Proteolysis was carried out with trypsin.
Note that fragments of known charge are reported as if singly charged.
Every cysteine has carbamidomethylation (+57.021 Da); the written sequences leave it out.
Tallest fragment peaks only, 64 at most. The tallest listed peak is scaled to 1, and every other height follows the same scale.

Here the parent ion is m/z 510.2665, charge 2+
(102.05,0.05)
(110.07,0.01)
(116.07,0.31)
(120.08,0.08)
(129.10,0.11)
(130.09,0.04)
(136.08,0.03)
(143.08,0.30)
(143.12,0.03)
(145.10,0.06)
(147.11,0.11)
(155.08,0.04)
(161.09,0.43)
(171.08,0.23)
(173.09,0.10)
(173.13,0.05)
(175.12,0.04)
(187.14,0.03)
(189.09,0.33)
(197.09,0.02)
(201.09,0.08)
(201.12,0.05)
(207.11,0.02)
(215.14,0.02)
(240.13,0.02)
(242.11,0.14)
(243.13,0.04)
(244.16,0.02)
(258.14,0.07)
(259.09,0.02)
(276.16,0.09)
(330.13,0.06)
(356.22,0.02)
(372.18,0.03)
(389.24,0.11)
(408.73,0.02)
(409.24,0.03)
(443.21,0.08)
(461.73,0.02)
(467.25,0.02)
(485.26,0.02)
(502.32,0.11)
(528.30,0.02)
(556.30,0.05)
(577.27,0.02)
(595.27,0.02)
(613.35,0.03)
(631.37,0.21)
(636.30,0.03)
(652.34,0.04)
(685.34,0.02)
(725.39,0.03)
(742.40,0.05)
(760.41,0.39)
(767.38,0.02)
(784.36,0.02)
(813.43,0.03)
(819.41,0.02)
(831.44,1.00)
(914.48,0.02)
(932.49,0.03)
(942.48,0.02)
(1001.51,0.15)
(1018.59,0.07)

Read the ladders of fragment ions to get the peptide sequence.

The precursor appears at m/z 510.2665 with charge 2+; its neutral mass is 1018.518 Da.

Stepping through the y ions from the C-terminus, beginning from water plus a proton (19.018):
y1 147.11: +128.09 = K
y2 276.16: +129.05 = E
y3 389.24: +113.08 = L/I
y4 502.32: +113.08 = L/I
y5 631.37: +129.05 = E
y6 760.41: +129.04 = E
y7 831.44: +71.03 = A
y8 932.49: +101.05 = T
What is left from the last y ion to MH+: 87.04 = S

The peptide assignment is STAEELLEK, for which the calculated mass is 1018.518 Da. Caveat: nothing in these steps tells L from I.

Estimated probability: 0.99
Peak annotations:
* 147.11 = y_1
* 276.16 = y_2
* 389.24 = y_3
* 502.32 = y_4
* 631.37 = y_5
* 760.41 = y_6
* 831.44 = y_7
* 932.49 = y_8
* 189.09 = b_2
* 129.10 = y_1-H2O
* 130.09 = y_1-NH3
* 258.14 = y_2-H2O
* 613.35 = y_5-H2O
* 742.40 = y_6-H2O
* 813.43 = y_7-H2O
* 914.48 = y_8-H2O
* 171.08 = b_2-H2O
* 242.11 = b_3-H2O
* 161.09 = a_2
* 145.10 = TA-CO internal
* 155.08 = TA-H2O internal
* 173.09 = TA internal
* 201.09 = AE internal
* 215.14 = EL-CO internal
* 243.13 = EL internal
* 259.09 = EE internal
* 330.13 = AEE internal
* 356.22 = ELL internal
* 372.18 = EEL internal
* 443.21 = AEEL internal
* 485.26 = EELL internal
* 102.05 = Imm-E